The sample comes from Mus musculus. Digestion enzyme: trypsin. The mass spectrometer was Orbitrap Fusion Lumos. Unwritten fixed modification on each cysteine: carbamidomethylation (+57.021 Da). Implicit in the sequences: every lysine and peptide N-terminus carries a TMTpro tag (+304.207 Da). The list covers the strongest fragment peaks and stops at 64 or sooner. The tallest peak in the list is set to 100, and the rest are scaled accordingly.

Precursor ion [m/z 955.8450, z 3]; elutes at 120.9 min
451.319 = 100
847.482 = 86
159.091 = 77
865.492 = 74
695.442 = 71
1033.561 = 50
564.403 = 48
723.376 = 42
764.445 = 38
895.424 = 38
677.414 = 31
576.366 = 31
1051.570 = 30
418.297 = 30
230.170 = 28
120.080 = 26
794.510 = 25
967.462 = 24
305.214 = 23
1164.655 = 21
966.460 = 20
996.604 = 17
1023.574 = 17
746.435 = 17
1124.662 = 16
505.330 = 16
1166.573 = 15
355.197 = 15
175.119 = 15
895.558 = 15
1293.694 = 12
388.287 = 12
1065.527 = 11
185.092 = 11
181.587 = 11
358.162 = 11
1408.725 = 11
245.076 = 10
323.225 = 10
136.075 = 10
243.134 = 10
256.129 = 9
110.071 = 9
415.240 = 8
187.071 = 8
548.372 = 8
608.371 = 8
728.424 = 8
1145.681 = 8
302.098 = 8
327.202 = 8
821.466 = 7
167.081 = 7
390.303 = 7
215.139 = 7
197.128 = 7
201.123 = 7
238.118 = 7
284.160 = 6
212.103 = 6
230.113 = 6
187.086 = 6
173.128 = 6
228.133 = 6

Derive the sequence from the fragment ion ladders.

Converting the precursor at m/z 955.8450 (3+) to neutral mass gives 2864.513 Da.

Stepping through the y ions from the C-terminus, beginning from water plus a proton (19.018):
y1 451.319: +432.301 = K(+304.21)
y2 564.403: +113.084 = L/I
y3 695.442: +131.039 = M
y4 794.510: +99.068 = V
y5 895.558: +101.048 = T
y6 996.604: +101.046 = T
y 1124.662: +128.058 = tentatively Q, or A + G, order unknown
Going from the last y ion to the whole peptide (MH+): 1740.86 = an unassigned stretch

b fragments, read from the N-terminus, starting with one proton (1.007):
b1 418.297: +417.290 = L/I with the terminal +304.21
b2 505.330: +87.033 = S
b3 576.366: +71.036 = A
b4 677.414: +101.048 = T
b5 764.445: +87.031 = S
b6 865.492: +101.047 = T
b7 1051.570: +186.078 = W
b8 1164.655: +113.085 = L/I
b9 1293.694: +129.039 = E
b10 1408.725: +115.031 = D

The complement of y 1124.662 lies 333.14 from b 1408.725: tentatively F + W, order unknown

Putting the steps together: LSATSTWLED[333.14 Da][128.058 Da]TTVMLK. This is not a full sequence. Each L may be isoleucine.

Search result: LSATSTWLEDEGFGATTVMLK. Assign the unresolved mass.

EGF accounts for the 333.14 gap (calc. 333.132).
GA accounts for the 128.058 gap (calc. 128.059).
Peptide mass: 2864.513 Da (calculated).

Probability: 99%
Peak labels:
mz,ion
120.080,imm. F
159.091,imm. W
173.128,internal-TV-CO
187.071,internal-EG
201.123,internal-TV
212.103,internal-GAT-H2O
215.139,internal-LE-CO
230.113,internal-GAT
243.134,internal-LE
245.076,internal-ED
302.098,internal-DEG
305.214,cleaved tag
358.162,internal-LED
390.303,a1
418.297,b1
451.319,y1
505.330,b2
548.372,a3
564.403,y2
576.366,b3
677.414,b4
695.442,y3
746.435,b5-H2O
764.445,b5
794.510,y4
847.482,b6-H2O
865.492,b6
895.558,y5
996.604,y6
1023.574,a7
1033.561,b7-H2O
1051.570,b7
1124.662,y8
1164.655,b8
1293.694,b9
1408.725,b10